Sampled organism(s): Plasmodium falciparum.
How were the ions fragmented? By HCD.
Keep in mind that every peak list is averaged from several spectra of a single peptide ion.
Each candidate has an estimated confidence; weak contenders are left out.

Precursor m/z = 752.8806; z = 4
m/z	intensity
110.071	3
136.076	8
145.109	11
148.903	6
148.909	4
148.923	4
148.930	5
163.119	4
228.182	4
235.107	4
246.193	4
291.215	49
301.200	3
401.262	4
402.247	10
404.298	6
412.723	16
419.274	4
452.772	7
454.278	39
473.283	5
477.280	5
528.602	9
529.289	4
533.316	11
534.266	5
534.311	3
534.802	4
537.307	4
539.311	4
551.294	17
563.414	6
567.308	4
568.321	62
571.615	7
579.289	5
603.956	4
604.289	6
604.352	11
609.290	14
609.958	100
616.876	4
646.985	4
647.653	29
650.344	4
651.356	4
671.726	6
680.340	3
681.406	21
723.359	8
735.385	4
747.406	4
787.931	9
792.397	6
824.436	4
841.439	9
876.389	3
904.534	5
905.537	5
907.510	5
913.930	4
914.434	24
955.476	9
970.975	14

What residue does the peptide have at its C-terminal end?
It is lysine (K).

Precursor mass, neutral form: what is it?
Mass (neutral) 3007.493 Da, computed as (m/z − 1.00728) × 4.

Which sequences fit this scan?
#1 (itraq4)-YEK(itraq4)DNEEK(itraq4)DEDLINC(cam)LNYK(itraq4) (secure, 99%)

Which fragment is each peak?
291.215: y1; 454.278: y2; 568.321: y3; 681.406: y4; 841.439: y5; 955.476: y6; 824.436: b4; 412.723: b4(2+); 534.266: b6(2+); 792.397: b9(2+); 528.602: b9(3+); 571.615: b10(3+); 914.434: b11(2+); 609.958: b11(3+); 970.975: b12(2+); 647.653: b12(3+); 723.359: b14(3+); 551.294: y3-NH3; 402.247: internal-EK(itraq4); 136.076: immonium Y; 145.109: tag ion

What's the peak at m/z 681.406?
The peak at m/z 681.406 is y4: the last 4 residues (LNYK), charge 1+.

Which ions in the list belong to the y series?
y1, y2, y3, y4, y5 and y6.

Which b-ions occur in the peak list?
b4, b6, b9, b10, b11, b12 and b14.